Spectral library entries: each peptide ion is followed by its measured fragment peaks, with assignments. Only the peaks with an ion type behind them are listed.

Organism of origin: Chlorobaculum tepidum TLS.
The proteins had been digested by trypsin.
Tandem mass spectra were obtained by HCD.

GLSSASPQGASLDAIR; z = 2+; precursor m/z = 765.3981
185.128	3 internal AI
186.086	2 internal QG
198.087	3 internal GAS-H2O
201.123	3 internal LS
216.097	2 internal GAS
226.118	12 internal PQ
228.097	10 internal SSA-H2O
240.134	7 b3-H2O
246.108	4 internal SSA
257.124	2 internal QGA
258.144	6 b3
283.140	4 internal PQG
327.166	6 b4-H2O
333.140	3 internal SSAS
345.176	2 b4
354.178	3 internal PQGA
359.240	29 y3
388.219	4 a5
398.202	3 b5-H2O
416.213	2 b5
441.209	2 internal PQGAS
456.748	3 y9-H2O^2+
457.243	4 y4-NH3
474.266	5 y4
485.235	4 b6-H2O
503.244	2 b6
505.767	4 y10-NH3^2+
514.280	15 y10^2+
557.796	2 y11^2+
587.352	4 y5
674.383	14 y6
745.420	8 y7
802.442	35 y8
913.471	8 y9-NH3
930.499	11 y9
1009.541	3 y10-H2O
1010.534	4 y10-NH3
1027.552	100 y10
1096.575	2 y11-H2O
1114.584	39 y11
1185.621	9 y12
1272.651	5 y13
1359.683	4 y14
1360.685	6 y14 isotope
Posterior probability: 99%

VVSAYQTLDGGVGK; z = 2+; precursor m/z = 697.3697
186.124	7 y2-H2O
187.107	10 y2-NH3
197.128	8 internal TL-H2O
199.144	60 b2
204.134	28 y2
214.119	6 internal GGV
215.139	8 internal TL
240.134	11 internal VSA-H2O
258.145	10 internal VSA
268.165	32 b3-H2O
286.139	17 internal LDG
286.176	16 b3
292.129	22 internal YQ
303.202	8 y3
322.139	11 internal SAY
329.145	5 internal DGGV
339.202	30 b4-H2O
343.161	60 internal LDGG
357.213	31 b4
360.224	17 y4
393.176	6 internal YQT
417.245	52 y5
421.208	7 internal VSAY
450.198	6 internal SAYQ
510.755	5 y10-NH3^2+
532.273	39 y6
645.357	30 y7
728.395	8 y8-H2O
746.404	67 y8
856.451	11 y9-H2O
857.435	36 y9-NH3
874.461	40 y9
1019.514	6 y10-H2O
1037.525	49 y10
1108.562	22 y11
1177.581	10 y12-H2O
1195.595	100 y12
1294.667	6 y13
Posterior probability: 99%

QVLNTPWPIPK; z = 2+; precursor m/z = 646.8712
200.139	50 a2
210.123	12 b2-H2O
211.108	5 b2-NH3
211.144	5 internal PI
216.097	9 internal NT
226.155	18 y2-H2O
228.134	27 b2
244.165	100 y2
256.144	30 internal PW-CO
284.139	37 internal PW
324.192	7 b3-NH3
357.250	6 y3
369.219	5 y6^2+
381.193	5 internal PWP
419.746	6 y7^2+
454.302	22 y4
494.276	17 internal PWPI
538.299	8 b5-H2O
539.281	10 b5-NH3
637.867	10 parent-H2O^2+
737.432	36 y6
821.429	18 b7-H2O
838.480	9 y7
952.523	24 y8
1031.567	13 b9-H2O
1065.608	37 y9
Posterior probability: 99%

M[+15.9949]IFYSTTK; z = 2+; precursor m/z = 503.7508
233.131	100 a2
248.161	17 y2
261.126	16 b2
349.209	18 y3
436.241	28 y4
471.751	46 parent-CH4SO^2+
599.304	47 y5
746.373	90 y6
Posterior probability: 99%